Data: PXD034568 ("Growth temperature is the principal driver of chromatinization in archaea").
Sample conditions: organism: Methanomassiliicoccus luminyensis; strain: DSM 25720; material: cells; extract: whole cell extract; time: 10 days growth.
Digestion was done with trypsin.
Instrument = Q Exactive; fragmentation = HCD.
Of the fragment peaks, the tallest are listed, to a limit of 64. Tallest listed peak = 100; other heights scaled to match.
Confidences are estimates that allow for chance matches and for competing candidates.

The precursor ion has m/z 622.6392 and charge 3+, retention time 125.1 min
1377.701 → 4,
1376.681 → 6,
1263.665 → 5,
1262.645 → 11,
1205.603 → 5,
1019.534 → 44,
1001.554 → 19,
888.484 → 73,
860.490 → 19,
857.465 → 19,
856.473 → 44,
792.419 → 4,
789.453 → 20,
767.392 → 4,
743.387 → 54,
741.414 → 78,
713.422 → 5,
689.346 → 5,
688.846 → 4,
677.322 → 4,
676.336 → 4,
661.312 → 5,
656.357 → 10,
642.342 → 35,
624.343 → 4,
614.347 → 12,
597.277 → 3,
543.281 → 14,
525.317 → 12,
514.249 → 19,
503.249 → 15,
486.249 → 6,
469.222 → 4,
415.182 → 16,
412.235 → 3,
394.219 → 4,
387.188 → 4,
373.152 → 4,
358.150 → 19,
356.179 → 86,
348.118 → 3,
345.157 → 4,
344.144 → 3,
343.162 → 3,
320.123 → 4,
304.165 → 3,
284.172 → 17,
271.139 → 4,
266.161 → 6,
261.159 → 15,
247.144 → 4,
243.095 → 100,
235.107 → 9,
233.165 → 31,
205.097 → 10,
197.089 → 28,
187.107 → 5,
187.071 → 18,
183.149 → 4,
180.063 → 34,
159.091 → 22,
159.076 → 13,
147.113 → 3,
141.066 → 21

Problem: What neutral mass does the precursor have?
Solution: The neutral mass is 1864.896 Da, from (m/z − 1.00728) × 3.

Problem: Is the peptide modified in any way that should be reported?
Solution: No, none.

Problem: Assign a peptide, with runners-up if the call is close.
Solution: ADFGVNGWYLSMLQHK (confidence 99%)

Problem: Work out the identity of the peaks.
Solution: 147.113 (y1); 159.076 (a2); 159.091 (immonium W); 187.071 (b2); 266.161 (y2-H2O); 271.139 (internal GVN); 284.172 (y2); 304.165 (internal FGV); 320.123 (internal DFG); 358.150 (internal NGW); 373.152 (b4-H2O); 394.219 (y3-H2O); 412.235 (y3); 525.317 (y4); 656.357 (y5); 688.846 (y11^2); 689.346 (y11^2 iso1); 743.387 (y6); 856.473 (y7); 1019.534 (y8); 1205.603 (y9); 1262.645 (y10); 1376.681 (y11)

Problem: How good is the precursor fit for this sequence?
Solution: That is an error of +1.5 ppm, since the calculated m/z is 622.6383.

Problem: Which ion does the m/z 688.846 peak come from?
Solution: The ion at m/z 688.846 is y11^2, corresponding to the last 11 residues (NGWYLSMLQHK), charge 2+.

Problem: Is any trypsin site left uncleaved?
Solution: Count: 0.